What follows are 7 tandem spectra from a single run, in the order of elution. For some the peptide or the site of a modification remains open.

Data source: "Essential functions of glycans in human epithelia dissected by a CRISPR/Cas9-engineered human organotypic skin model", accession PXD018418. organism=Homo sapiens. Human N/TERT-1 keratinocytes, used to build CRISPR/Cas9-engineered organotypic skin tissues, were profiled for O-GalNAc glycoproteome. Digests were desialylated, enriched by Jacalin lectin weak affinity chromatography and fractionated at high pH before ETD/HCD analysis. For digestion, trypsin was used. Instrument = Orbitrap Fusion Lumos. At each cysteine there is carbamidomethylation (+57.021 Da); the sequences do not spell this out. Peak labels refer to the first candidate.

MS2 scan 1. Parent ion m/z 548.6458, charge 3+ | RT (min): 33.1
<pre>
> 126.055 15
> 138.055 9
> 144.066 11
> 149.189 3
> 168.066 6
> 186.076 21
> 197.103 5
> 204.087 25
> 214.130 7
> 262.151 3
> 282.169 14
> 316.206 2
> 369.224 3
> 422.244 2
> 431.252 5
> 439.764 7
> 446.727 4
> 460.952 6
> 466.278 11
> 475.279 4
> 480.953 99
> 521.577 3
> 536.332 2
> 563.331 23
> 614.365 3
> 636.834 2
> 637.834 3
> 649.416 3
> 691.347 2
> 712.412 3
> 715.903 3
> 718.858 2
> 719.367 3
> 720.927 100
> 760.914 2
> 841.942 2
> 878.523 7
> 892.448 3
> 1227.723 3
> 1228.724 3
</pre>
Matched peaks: 369.224: y3+ +PPR, 466.278: y4+ +P, 563.331: y5+ +P, 282.169: y5++, 1227.723: y11+, 614.365: y11++, 214.130: b2+ +GR, 536.332: b5+ +PPK, 649.416: b6+ +L, 878.523: b8+ +TQ, 439.764: b8++, 197.103: b2-NH3+, 316.206: b6-H2O++, 431.252: b8-NH3++, 138.055: HexNAc fragment oxonium, 144.066: HexNAc fragment oxonium, 168.066: HexNAc-2H2O oxonium, 186.076: HexNAc-H2O oxonium, 204.087: HexNAc oxonium, 480.953: Y0+++, 720.927: Y0++, 1228.724: y11+ isotope
Ranked matches:
1. GRPPKLT[+203.0794]QPPPPR - 90%
Modified residues: O-linked sugar of composition HexNAc1 on T7
Share of listed intensity explained: 85%

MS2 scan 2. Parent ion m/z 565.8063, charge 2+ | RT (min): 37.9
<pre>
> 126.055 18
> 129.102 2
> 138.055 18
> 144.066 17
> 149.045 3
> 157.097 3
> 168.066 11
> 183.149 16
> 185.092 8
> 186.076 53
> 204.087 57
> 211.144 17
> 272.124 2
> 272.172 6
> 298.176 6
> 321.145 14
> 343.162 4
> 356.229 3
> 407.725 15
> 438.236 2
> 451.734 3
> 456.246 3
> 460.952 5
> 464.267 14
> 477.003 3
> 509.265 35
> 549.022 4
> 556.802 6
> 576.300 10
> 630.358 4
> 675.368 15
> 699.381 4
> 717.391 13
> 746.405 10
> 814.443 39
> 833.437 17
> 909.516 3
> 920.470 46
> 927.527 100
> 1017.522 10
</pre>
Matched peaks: 272.172: y2+ +PR, 630.358: y6+, 717.391: y7+ +S, 814.443: y8+ +P, 407.725: y8++, 211.144: b2+ +LP, 298.176: b3+ +S, 456.246: b5+ +SA, 699.381: y7-H2O+, 438.236: b5-H2O+, 183.149: a2+, 138.055: HexNAc fragment oxonium, 144.066: HexNAc fragment oxonium, 168.066: HexNAc-2H2O oxonium, 186.076: HexNAc-H2O oxonium, 204.087: HexNAc oxonium, 464.267: Y0++, 927.527: Y0+, 157.097: internal PS-CO, 185.092: internal PS, 272.124: internal PSS, 343.162: internal PSSA
Ranked matches:
1. LPSSAVTPR + O-linked sugar of composition HexNAc1 (+203.079 Da) (site open) - 90%

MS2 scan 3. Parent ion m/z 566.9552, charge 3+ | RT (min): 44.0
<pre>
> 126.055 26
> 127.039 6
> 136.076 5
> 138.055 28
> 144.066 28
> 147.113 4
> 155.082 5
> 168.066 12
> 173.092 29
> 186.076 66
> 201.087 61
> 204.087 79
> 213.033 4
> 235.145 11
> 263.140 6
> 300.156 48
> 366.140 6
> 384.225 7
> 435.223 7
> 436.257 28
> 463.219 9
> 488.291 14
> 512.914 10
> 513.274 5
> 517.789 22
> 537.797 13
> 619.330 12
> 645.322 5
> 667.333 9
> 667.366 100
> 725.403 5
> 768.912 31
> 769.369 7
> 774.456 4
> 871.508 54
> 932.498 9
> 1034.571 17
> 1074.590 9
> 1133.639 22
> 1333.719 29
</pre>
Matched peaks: 147.113: y1+ +K, 488.291: y4+ +PMI, 774.456: y7+ +SAK, 871.508: y8+ +P, 436.257: y8++, 1034.571: y9+ +Y, 517.789: y9++, 1133.639: y10+ +V, 201.087: b2+ +AE, 300.156: b3+ +V, 463.219: b4+ +Y, 173.092: a2+, 435.223: a4+, 138.055: HexNAc fragment oxonium, 144.066: HexNAc fragment oxonium, 168.066: HexNAc-2H2O oxonium, 186.076: HexNAc-H2O oxonium, 204.087: HexNAc oxonium, 366.140: HexHexNAc oxonium, 667.366: Y0++, 1333.719: Y0+, 235.145: internal VY-CO, 263.140: internal VY, 384.225: internal PSAK, 136.076: Y immonium
Ranked matches:
1. AEVYPS[+365.1322]AKPMIK - 90%
Modified residues: O-linked sugar of composition HexNAc1Hex1 on S6
Share of listed intensity explained: 82%

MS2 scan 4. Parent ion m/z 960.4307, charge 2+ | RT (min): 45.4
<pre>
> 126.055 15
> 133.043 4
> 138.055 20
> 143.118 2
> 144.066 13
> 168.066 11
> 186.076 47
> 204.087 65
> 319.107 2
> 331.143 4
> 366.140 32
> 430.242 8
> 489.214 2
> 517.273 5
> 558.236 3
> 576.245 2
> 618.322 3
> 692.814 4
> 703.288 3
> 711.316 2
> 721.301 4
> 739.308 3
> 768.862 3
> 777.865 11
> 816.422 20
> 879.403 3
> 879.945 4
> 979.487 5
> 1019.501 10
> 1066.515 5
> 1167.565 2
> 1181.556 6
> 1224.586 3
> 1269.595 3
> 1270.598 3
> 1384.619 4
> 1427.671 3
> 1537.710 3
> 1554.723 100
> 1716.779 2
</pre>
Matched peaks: 430.242: y4+, 517.273: y5+ +S, 618.322: y6+ +T, 816.422: y8+ +PT, 979.487: y9+ +Y, 1066.515: y10+ +S, 1167.565: y11+ +T, 1224.586: y12+ +G, 1384.619: y13+ +C, 692.814: y13++, 331.143: b3+ +GIC, 489.214: b5+ +GT, 576.245: b6+ +S, 739.308: b7+ +Y, 558.236: b6-H2O+, 721.301: b7-H2O+, 143.118: a2+, 711.316: a7+, 138.055: HexNAc fragment oxonium, 144.066: HexNAc fragment oxonium, 168.066: HexNAc-2H2O oxonium, 186.076: HexNAc-H2O oxonium, 204.087: HexNAc oxonium, 366.140: HexHexNAc oxonium, 777.865: Y0++, 879.403: Y1++, 1554.723: Y0+, 319.107: internal CGT, 133.043: C(cam) immonium
Ranked matches:
1. GICGTSYPTTSPGTR + O-linked sugar of composition HexNAc1Hex1 (+365.132 Da) (site open) - 90%

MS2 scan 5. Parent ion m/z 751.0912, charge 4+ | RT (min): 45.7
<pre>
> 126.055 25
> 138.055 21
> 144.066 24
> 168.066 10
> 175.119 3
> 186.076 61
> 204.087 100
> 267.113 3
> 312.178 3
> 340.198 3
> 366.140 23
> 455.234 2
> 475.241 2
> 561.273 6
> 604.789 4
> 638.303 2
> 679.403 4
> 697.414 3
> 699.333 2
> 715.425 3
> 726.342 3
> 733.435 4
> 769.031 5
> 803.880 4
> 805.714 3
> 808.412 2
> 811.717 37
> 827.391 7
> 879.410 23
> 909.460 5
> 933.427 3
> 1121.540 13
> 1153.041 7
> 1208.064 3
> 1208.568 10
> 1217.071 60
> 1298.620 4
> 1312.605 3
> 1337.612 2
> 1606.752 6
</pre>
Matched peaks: 175.119: y1+ +R, 312.178: y2+ +H, 475.241: y3+ +Y, 638.303: y4+ +Y, 808.412: y6+ +GL, 909.460: y7+ +T, 455.234: y7++, 1121.540: y9+ +PD, 561.273: y9++, 1208.568: y10+ +S, 604.789: y10++, 1337.612: y11+ +E, 1606.752: y14+ +PAT, 803.880: y14++, 1153.041: y20++, 769.031: y20+++, 726.342: b7+, 827.391: b8+ +T, 1312.605: b13+, 138.055: HexNAc fragment oxonium, 144.066: HexNAc fragment oxonium, 168.066: HexNAc-2H2O oxonium, 186.076: HexNAc-H2O oxonium, 204.087: HexNAc oxonium, 366.140: HexHexNAc oxonium, 811.717: Y0+++, 879.410: Y1+++, 1217.071: Y0++, 340.198: internal PNK, 699.333: internal PNKEET
Ranked matches:
1. GAPNKEETPATESPDTGLYYHR, carrying O-linked sugar of composition HexNAc2Hex1 (+568.212 Da) at an undetermined site - 90%

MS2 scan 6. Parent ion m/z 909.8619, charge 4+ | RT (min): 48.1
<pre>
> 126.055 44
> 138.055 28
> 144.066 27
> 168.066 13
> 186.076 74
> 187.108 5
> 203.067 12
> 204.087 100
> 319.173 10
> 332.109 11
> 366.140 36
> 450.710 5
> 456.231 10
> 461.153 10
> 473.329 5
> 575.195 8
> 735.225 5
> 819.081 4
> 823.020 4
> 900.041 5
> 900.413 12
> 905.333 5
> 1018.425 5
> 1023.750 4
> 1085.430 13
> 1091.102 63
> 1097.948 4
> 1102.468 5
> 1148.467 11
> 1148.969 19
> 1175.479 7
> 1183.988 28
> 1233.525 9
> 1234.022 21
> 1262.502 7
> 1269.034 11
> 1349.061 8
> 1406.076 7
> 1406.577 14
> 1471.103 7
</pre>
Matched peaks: 319.173: y3+ +GSR, 456.231: y4+ +H, 900.413: y8+, 450.710: y8++, 1102.468: y10+ +SD, 1262.502: y11+ +C, 1097.948: y18++, 1148.467: y19++ +T, 1183.988: y20++ +A, 1233.525: y21++ +V, 1269.034: y22++ +A, 1349.061: y23++ +C, 1406.076: y24++ +N, 1023.750: y26+++ +EE, 203.067: b2+ +SD, 332.109: b3+ +E, 461.153: b4+ +E, 575.195: b5+ +N, 735.225: b6+ +C, 905.333: b8+ +AV, 1175.479: y20-NH3++, 138.055: HexNAc fragment oxonium, 144.066: HexNAc fragment oxonium, 168.066: HexNAc-2H2O oxonium, 186.076: HexNAc-H2O oxonium, 204.087: HexNAc oxonium, 366.140: HexHexNAc oxonium, 1091.102: Y0+++, 1148.969: y19++ isotope, 1234.022: y21++ isotope, 1406.577: y24++ isotope
Ranked matches:
1. SDEENCAVATCRPDEFQCSDGNCIHGSR with O-linked sugar of composition HexNAc1Hex1 (+365.132 Da); the site is not settled - 90%

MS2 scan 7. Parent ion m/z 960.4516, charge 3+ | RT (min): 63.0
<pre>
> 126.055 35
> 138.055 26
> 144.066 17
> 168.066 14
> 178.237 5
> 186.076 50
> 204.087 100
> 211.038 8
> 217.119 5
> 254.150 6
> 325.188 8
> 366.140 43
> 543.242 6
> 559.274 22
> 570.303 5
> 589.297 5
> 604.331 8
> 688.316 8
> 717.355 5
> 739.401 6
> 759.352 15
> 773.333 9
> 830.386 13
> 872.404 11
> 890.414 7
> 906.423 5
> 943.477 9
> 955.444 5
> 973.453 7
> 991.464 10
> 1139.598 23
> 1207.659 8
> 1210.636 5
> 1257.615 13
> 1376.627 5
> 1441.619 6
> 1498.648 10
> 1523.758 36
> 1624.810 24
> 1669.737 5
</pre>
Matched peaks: no ion series assigned
Ranked matches: unidentified